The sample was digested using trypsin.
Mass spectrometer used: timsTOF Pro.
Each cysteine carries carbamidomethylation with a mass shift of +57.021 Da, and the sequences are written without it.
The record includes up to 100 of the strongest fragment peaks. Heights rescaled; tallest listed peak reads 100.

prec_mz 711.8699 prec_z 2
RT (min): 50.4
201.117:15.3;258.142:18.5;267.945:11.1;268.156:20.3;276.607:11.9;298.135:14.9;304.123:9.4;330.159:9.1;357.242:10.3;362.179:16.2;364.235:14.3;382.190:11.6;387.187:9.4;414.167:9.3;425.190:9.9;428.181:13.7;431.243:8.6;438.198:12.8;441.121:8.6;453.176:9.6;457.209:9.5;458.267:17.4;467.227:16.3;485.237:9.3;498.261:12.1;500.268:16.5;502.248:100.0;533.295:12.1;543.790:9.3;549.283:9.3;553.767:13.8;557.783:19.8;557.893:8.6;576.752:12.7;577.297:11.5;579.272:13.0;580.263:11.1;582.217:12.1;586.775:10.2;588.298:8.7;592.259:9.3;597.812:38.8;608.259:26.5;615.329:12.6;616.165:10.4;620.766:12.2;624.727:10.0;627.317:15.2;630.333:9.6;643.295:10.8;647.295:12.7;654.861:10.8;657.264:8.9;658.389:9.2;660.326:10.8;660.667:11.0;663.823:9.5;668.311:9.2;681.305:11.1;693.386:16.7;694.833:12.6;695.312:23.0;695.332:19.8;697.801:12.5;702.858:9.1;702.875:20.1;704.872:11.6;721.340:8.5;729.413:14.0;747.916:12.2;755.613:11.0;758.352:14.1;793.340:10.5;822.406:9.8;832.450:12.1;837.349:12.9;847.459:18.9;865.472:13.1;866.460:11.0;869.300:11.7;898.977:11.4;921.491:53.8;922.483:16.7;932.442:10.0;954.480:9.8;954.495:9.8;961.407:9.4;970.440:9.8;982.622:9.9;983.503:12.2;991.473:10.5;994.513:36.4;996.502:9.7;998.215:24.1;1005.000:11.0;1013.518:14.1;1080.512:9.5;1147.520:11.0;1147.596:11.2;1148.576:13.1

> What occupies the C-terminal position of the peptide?
Lysine (K)

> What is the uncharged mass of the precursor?
Mass (neutral) 1421.725 Da, computed as (m/z − 1.00728) × 2.

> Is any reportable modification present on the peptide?
No, none to report.

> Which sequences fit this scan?
#1 DISLEHLLPEEK, probability 0.99

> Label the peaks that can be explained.
258.142: y2-H2O
298.135: b3-H2O
387.187: y3-H2O
502.248: y4
597.812: y10++
615.329: y5
695.332: b6
702.875: p-H2O++
847.459: y7-H2O
865.472: y7
921.491: b8
994.513: y8
1147.596: b10